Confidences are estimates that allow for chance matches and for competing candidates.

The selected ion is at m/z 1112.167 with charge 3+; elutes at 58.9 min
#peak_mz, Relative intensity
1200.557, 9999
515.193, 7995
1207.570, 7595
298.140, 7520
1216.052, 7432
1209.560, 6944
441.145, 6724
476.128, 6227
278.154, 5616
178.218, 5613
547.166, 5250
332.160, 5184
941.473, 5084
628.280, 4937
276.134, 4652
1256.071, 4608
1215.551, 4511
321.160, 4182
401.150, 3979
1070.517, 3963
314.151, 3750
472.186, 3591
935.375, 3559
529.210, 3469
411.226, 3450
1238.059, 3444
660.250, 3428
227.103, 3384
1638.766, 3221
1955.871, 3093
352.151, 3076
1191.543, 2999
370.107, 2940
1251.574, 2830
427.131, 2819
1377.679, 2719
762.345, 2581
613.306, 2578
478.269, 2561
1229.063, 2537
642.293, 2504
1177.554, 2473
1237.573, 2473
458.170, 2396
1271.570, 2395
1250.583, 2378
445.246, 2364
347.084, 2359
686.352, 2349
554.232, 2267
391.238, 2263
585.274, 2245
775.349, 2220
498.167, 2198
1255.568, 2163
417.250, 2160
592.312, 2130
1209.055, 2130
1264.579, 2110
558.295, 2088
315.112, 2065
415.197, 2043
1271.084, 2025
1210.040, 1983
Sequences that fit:
- C[Propionamide]PEALFQPC[Carbamidomethyl]FLGM[Oxidation]ESC[Carbamidomethyl]GIHETTFNSIMK (doubtful)
Observed mass: 3333.479 Da
Assignments: y2 (278.15) | internal PEA (298.14) | y3 (391.24) | b3 (401.15) | internal PEAL (411.23) | b4 (472.19) | y4 (478.27) | internal PEALF (558.30) | b5 (585.27) | y5 (592.31) | internal PEALFQ (686.35) | y8 (941.47) | y9 (1070.52) | y10 (1207.57) | y12 (1377.68)

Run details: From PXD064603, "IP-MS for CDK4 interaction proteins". Sampled organism(s): Homo sapiens. Conditions of this sample: strain: HEK-293T; material: cells; genotype: Flag-CDK4 overexpression; treatment: anti-Flag immunoprecipitation; time: 48 h after transfection; extract: Flag M2-agarose pull-down, SDS-PAGE. Digestion of the proteins employed trypsin. Acquisition details: instrument Orbitrap Fusion Lumos, fragmentation HCD.